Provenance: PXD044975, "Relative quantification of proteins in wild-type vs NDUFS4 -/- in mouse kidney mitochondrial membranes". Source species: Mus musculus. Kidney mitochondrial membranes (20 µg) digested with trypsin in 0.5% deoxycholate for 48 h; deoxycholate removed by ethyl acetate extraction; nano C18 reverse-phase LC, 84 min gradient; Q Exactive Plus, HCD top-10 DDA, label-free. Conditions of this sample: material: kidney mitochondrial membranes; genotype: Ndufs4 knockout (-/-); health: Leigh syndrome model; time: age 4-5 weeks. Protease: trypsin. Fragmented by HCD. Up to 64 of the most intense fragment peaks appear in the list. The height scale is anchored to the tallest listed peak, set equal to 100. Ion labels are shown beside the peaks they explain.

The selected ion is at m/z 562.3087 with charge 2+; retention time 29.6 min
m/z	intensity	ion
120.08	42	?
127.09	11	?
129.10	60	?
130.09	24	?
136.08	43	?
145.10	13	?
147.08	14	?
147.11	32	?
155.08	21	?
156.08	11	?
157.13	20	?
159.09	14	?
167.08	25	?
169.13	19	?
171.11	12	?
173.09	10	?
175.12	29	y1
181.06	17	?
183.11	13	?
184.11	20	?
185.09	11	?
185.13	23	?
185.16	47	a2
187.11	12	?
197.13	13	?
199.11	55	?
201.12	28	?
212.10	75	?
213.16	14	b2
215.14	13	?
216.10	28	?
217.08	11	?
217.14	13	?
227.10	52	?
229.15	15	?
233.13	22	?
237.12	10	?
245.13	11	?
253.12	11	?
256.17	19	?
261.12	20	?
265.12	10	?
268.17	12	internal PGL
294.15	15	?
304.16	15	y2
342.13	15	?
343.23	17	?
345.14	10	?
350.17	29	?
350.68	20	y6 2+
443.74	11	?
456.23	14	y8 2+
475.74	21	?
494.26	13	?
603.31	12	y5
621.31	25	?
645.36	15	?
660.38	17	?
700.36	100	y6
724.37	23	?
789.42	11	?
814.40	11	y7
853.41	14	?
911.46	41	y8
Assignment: VLPNPGLEER [0.99]
PTMs: none; Molecular formula: C49H82N14O16; Calculated monoisotopic mass: 1122.6033 Da; Precursor mass error: -0.4 ppm; Intensity explained: 22%; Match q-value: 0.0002; From protein: Sodium-dependent neutral amino acid transporter B(0)AT1 (Slc6a19, Q9D687); Measured neutral mass: 1122.603 Da